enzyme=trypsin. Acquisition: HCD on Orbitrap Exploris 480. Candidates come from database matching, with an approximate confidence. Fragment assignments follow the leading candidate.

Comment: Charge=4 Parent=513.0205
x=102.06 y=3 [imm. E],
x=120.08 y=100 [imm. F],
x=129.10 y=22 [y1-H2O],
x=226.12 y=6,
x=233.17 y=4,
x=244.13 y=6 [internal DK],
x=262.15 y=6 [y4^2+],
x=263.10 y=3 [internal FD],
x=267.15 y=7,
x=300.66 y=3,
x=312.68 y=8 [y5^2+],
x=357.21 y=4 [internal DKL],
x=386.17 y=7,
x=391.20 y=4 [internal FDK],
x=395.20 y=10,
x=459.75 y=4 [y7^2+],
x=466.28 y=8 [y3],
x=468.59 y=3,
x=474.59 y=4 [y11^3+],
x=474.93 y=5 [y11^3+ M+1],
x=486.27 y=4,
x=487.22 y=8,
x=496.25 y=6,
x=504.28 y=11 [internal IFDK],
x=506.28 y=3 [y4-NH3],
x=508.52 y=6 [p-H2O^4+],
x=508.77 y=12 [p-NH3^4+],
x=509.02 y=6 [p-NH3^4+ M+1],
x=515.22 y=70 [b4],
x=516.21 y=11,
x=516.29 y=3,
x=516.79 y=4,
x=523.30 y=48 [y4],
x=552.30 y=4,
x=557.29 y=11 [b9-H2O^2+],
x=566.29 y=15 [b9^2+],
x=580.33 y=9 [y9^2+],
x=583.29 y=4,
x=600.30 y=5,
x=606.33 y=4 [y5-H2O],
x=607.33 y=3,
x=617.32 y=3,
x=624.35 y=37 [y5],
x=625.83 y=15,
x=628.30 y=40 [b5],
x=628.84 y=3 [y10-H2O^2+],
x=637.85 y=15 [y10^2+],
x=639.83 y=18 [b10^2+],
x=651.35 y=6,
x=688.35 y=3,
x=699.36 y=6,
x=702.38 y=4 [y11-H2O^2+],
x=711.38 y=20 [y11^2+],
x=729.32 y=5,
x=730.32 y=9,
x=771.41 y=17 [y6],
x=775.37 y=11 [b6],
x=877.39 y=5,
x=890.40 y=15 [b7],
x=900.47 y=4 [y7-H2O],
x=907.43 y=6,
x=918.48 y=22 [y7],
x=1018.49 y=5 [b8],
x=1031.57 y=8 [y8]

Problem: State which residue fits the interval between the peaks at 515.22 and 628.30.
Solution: Observed difference: 113.08. Matching residue: leucine or isoleucine (L/I). Residue mass: 113.08.

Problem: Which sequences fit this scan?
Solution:
1) NRDEIFDKLFFTGYRK [99%]

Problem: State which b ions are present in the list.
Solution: b4, b5, b6, b7, b8, b9 and b10.